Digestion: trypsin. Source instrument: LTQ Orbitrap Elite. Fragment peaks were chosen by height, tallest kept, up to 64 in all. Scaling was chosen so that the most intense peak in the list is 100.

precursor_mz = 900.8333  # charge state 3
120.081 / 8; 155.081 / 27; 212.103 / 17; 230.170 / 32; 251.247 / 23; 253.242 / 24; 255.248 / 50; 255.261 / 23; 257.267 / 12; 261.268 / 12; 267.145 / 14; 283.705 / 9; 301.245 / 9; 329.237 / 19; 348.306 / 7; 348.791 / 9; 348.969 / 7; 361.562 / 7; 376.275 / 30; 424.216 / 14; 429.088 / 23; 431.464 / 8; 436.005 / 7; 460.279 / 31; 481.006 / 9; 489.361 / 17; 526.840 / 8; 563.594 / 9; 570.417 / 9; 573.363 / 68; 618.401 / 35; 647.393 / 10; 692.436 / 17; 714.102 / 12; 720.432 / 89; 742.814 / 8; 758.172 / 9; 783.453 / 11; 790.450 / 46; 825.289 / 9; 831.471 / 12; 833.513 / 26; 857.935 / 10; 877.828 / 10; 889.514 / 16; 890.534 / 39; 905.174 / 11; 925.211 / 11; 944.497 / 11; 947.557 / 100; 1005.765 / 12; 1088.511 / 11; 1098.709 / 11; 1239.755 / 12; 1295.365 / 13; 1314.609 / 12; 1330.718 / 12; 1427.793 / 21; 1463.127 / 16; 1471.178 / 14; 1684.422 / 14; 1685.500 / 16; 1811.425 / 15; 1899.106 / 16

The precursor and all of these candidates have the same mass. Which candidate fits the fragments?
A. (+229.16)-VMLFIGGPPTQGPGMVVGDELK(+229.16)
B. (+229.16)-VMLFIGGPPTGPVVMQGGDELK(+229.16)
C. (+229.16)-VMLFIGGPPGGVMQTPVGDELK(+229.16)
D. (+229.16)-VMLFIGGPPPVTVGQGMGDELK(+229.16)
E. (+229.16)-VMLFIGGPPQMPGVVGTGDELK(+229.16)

Candidate A: (+229.16)-VMLFIGGPPTQGPGMVVGDELK(+229.16). b and y ions matched: 14 for A, 11 for B, 12 for C, 11 for D and 11 for E.

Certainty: 0.99
What each peak is: {"immonium F": 120.081, "GP internal": 155.081, "GGP internal": 212.103, "intact tag": 230.170, "a1": 301.245, "b1": 329.237, "y1": 376.275, "PPTQ internal": 424.216, "b2": 460.279, "y2": 489.361, "b3": 573.363, "y3": 618.401, "a4": 692.436, "b4": 720.432, "y5": 790.450, "b5": 833.513, "y6": 889.514, "b6": 890.534, "b7": 947.557, "y11": 1330.718, "b12": 1427.793}